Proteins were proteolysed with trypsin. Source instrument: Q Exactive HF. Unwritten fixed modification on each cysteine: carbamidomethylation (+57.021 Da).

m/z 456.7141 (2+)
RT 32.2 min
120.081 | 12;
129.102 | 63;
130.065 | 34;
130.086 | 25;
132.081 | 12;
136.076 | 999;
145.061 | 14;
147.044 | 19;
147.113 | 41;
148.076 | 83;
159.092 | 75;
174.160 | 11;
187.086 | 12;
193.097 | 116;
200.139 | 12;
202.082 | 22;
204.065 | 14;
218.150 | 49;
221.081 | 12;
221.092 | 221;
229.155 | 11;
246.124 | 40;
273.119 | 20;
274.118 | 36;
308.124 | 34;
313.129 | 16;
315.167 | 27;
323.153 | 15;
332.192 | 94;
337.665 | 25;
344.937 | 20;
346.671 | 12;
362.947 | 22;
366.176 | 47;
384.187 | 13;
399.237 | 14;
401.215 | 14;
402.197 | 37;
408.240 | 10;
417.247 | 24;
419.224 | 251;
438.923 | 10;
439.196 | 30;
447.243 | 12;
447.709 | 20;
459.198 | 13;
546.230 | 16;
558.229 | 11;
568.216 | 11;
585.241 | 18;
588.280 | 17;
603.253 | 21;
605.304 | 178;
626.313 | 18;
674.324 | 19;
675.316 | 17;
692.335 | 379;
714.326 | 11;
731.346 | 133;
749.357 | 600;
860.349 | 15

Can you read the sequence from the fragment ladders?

Precursor m/z 456.7141 at 2+ works out to 911.414 Da neutral mass.

y ions: C-terminus first, starting mass water plus a proton (19.018):
y1 147.113: +128.095 = K
y2 218.150: +71.037 = A
y3 332.192: +114.042 = N
y4 419.224: +87.032 = S
y5 605.304: +186.080 = W
y6 692.335: +87.031 = S
y7 749.357: +57.022 = G
The whole peptide (MH+) lies 163.06 above the last y ion, matching Y

Beginning at a proton (1.007), read the b ions from the N-terminus:
b2 221.092: +220.085 = possibly G + Y
b3 308.124: +87.032 = S

Spectrum assigned to YGSWSNAK (calc. 911.414 Da).

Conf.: almost certain
What each peak is:
- 129.10: y_1-H2O
- 130.09: y_1-NH3
- 136.08: immonium Y
- 145.06: int(GS)
- 147.11: y_1
- 159.09: immonium W
- 193.10: a_2
- 200.14: y_2-H2O
- 202.08: int(SN)
- 218.15: y_2
- 221.09: b_2
- 246.12: int(SW-CO)
- 273.12: int(SNA)
- 274.12: int(SW)
- 308.12: b_3
- 315.17: y_3-NH3
- 332.19: y_3
- 337.67: y_6-H2O 2+
- 346.67: y_6 2+
- 366.18: y_7-H2O 2+
- 401.22: y_4-H2O
- 402.20: y_4-NH3
- 419.22: y_4
- 447.71: parent-H2O 2+
- 459.20: int(WSNA)
- 588.28: y_5-NH3
- 605.30: y_5
- 674.32: y_6-H2O
- 675.32: y_6-NH3
- 692.34: y_6
- 731.35: y_7-H2O
- 749.36: y_7